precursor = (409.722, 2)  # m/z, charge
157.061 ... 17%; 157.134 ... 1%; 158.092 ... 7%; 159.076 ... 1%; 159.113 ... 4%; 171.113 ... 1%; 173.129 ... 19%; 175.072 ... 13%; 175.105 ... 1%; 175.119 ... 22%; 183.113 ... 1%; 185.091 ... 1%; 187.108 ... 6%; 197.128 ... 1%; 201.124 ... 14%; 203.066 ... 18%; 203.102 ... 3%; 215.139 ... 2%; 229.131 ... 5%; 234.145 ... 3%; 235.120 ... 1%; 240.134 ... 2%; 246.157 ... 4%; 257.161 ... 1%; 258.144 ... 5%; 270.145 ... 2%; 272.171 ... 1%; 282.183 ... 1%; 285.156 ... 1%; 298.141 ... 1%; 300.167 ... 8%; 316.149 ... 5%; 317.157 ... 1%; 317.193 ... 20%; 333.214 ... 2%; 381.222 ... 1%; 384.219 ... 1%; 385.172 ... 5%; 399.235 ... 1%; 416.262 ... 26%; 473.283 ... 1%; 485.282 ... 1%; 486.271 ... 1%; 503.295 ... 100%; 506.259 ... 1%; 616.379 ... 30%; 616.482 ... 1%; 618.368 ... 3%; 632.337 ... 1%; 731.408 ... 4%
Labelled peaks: y1 at 175.119, y2 at 246.157, y3 at 317.193, y4 at 416.262, y5 at 503.295, y6 at 616.379, y7 at 731.408, b2 at 203.066, b3 at 316.149, y1-NH3 at 158.092, y2-NH3 at 229.131, y3-NH3 at 300.167, y4-NH3 at 399.235, y5-H2O at 485.282, y5-NH3 at 486.271, b3-H2O at 298.141, b4-H2O at 385.172, a2 at 175.072, internal SV-CO at 159.113, internal VA at 171.113, internal IS-CO at 173.129, internal IS-H2O at 183.113, internal SV at 187.108, internal IS at 201.124, internal SVA-H2O at 240.134, internal SVA at 258.144
ID: SDISVAAR - secure
Modified residues: none; Calculated monoisotopic mass: 817.4294 Da; Intensity explained: 86%; Bond coverage: 7 of 7; Observed mass: 817.429 Da

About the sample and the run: Cleaved with trypsin. Instrument for these spectra: Q Exactive.